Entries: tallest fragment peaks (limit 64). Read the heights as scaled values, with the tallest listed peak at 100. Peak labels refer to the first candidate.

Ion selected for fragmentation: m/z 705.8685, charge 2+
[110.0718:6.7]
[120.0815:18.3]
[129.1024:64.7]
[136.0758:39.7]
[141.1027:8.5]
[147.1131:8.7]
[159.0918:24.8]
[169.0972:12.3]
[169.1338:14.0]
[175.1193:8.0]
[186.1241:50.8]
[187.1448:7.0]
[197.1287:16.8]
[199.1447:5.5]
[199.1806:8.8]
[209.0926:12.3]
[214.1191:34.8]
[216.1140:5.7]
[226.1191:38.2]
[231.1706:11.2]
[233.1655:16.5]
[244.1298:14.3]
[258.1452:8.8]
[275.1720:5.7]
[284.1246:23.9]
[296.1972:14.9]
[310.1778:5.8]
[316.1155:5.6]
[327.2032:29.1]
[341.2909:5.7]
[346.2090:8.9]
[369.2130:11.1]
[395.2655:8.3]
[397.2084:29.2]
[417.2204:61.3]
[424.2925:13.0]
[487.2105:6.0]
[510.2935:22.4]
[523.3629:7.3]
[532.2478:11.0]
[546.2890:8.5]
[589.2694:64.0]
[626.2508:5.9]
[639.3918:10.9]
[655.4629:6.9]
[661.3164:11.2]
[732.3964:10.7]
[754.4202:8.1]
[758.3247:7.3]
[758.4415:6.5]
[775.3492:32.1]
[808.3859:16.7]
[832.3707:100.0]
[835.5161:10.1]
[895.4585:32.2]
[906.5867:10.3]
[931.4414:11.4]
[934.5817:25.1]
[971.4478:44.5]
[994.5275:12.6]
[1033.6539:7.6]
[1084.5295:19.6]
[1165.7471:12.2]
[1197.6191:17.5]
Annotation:
| m/z | ion |
|---|---|
| 147.1131 | y1 +K |
| 275.1720 | y2 +Q |
| 346.2090 | y3 +A |
| 546.2890 | y5 +EA |
| 661.3164 | y6 +D |
| 808.3859 | y7 +F |
| 971.4478 | y8 +Y |
| 1084.5295 | y9 +I |
| 1197.6191 | y10 +L |
| 214.1191 | b2 +NV |
| 327.2032 | b3 +L |
| 129.1024 | y1-H2O |
| 258.1452 | y2-NH3 |
| 310.1778 | b3-NH3 |
| 186.1241 | a2 |
| 316.1155 | internal DEA |
| 120.0815 | F immonium |
| 136.0758 | Y immonium |
Peptide call: NVLIYFDEAAQK [99%]
Mods: none; Chemical formula: C65H99N15O20; Share of listed intensity explained: 33%; Cleavages seen: 9 of 11; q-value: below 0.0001; Source protein: protein-glutamate O-methyltransferase (cheR, A0A0B7GS86); Location: 213-224; Observed mass: 1409.722 Da; Order not shown by the fragments: N1-V2, E8-A9

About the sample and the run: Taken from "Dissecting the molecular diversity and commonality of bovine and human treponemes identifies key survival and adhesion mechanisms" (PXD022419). Recorded for this sample: organism: Treponema phagedenis; material: cell pellet. Protease: trypsin. Recorded on Q Exactive.